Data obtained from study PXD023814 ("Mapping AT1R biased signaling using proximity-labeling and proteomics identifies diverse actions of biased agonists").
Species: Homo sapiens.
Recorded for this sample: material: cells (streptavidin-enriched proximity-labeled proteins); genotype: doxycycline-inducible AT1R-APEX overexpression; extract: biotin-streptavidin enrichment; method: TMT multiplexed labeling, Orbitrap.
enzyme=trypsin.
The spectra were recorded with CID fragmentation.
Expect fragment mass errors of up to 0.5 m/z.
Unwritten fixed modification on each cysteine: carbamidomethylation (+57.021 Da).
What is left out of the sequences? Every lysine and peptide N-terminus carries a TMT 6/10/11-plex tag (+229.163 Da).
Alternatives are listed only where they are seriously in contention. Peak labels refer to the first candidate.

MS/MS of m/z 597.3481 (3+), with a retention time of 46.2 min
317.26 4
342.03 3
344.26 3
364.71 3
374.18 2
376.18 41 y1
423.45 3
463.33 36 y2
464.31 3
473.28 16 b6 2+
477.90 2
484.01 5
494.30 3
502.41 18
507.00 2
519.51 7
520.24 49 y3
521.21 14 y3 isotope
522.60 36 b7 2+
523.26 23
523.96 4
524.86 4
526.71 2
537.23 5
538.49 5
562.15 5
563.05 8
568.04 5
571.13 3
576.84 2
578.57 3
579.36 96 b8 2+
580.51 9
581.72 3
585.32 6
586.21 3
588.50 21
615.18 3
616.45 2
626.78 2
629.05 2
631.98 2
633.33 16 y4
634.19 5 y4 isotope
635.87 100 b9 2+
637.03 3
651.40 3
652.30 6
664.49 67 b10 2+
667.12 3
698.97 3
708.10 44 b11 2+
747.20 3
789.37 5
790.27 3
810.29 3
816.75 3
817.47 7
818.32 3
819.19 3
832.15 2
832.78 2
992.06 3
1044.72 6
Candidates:
1. EESEQIVLIGSK: very strong
Formula: C73[13C]8H138N16[15N]2O26
Explained intensity: 68%
Backbone bonds with an ion: 6 of 11
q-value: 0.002
Organism: Homo sapiens
Neutral mass: 1789.022 Da
Order taken from the database: E1-I6